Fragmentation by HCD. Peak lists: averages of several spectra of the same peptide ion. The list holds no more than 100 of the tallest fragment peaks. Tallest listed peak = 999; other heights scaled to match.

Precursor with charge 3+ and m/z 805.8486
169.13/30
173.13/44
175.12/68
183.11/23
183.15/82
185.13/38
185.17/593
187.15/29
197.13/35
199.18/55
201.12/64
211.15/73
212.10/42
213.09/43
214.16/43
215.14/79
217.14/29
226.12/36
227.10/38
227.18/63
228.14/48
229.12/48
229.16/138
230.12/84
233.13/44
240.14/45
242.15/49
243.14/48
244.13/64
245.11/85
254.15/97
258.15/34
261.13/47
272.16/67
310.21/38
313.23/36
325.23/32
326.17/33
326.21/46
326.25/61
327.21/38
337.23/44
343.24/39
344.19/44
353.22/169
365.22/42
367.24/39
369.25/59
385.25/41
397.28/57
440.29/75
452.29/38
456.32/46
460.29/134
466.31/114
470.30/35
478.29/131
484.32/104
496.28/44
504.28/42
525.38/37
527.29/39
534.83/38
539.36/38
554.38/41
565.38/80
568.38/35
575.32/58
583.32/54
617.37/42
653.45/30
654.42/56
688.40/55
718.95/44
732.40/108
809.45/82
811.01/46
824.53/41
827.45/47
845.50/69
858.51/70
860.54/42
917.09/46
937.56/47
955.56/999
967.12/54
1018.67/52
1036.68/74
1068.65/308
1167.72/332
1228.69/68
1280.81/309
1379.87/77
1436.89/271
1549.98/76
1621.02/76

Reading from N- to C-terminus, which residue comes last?
K, lysine.

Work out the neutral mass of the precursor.
Neutral mass: 2414.524 Da; formula: (m/z − 1.00728) × 3.

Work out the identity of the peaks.
183.15	LP-CO internal
185.13	AL internal
185.17	a2
187.15	TI-CO internal
197.13	TI-H2O internal
199.18	LL-CO internal
201.12	LD-CO internal
211.15	LP internal
215.14	TI internal
227.18	LL internal
229.12	LD internal
240.14	VGT-H2O internal
242.15	ALG internal
254.15	GTI-H2O internal
258.15	VGT internal
272.16	GTI internal
310.21	VLP internal
326.25	IVL internal
353.22	b4-H2O
367.24	VLPG internal
369.25	GVIV internal
397.28	LVAL internal
456.32	a5
460.29	y4
466.31	b5-H2O
478.29	y9(2+)
484.32	b5
496.28	PGLLD internal
534.83	y10(2+)
565.38	b6-H2O
575.32	y5
688.40	y6
718.95	y14(2+)
811.01	y16(2+)
858.51	y8
860.54	y17(2+)
917.09	y18(2+)
937.56	y9-H2O
955.56	y9
1018.67	b11-H2O
1036.68	b11
1068.65	y10
1167.72	y11
1280.81	y12
1379.87	y13
1436.89	y14
1549.98	y15
1621.02	y16

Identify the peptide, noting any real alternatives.
LVGTIVLVALGVIVLPGLLDGQKK (99%)

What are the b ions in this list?
b5 and b11.

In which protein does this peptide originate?
Cell division protein DedD (dedD, P09549), residues 9 to 32.

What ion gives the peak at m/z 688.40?
The peak at m/z 688.40 belongs to y6, i.e. the last 6 residues (LDGQKK), charge 1+.

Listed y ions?
y4, y5, y6, y8, y9, y10, y11, y12, y13, y14, y15, y16, y17 and y18.